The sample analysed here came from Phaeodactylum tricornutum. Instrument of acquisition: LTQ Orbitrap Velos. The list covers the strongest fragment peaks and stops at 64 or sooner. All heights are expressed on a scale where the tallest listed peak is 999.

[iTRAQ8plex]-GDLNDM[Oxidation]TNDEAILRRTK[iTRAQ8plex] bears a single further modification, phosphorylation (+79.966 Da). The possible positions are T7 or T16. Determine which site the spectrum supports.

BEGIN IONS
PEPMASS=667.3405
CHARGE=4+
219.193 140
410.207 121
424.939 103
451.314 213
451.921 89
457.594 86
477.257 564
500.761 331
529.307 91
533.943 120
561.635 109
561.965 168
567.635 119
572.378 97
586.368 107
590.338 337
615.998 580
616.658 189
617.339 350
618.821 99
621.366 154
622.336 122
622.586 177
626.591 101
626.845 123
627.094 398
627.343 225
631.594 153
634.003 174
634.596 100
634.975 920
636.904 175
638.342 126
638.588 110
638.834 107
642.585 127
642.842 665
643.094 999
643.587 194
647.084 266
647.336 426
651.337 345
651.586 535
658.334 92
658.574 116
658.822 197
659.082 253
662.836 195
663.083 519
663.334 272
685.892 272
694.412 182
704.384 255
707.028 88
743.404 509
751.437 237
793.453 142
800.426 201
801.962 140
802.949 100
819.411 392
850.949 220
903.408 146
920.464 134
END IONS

Fits T16, not T7: y8++ at 685.892, y9++ at 743.404 and y10++ at 800.426. Site = T16; peptide = [iTRAQ8plex]-GDLNDM[Oxidation]TNDEAILRRT[Phospho]K[iTRAQ8plex].

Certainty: confident
Matched peaks:
ion	m/z
y1	451.314
y8+++	457.594
b2	477.257
y5++	529.307
y11+++	567.635
y7-H3PO4++	572.378
b3	590.338
y7++	621.366
y8-H3PO4++	636.904
parent-H3PO4++++	642.842
parent-H3PO4++++ iso1	643.094
parent-CH4SO++++	651.337
parent-CH4SO++++ iso1	651.586
parent-H2O++++	662.836
parent-NH3++++	663.083
parent-NH3++++ iso1	663.334
y8++	685.892
y9-H3PO4++	694.412
b4	704.384
y9++	743.404
y10-H3PO4++	751.437
y10++	800.426
y11-H3PO4++	801.962
b5	819.411
y11++	850.949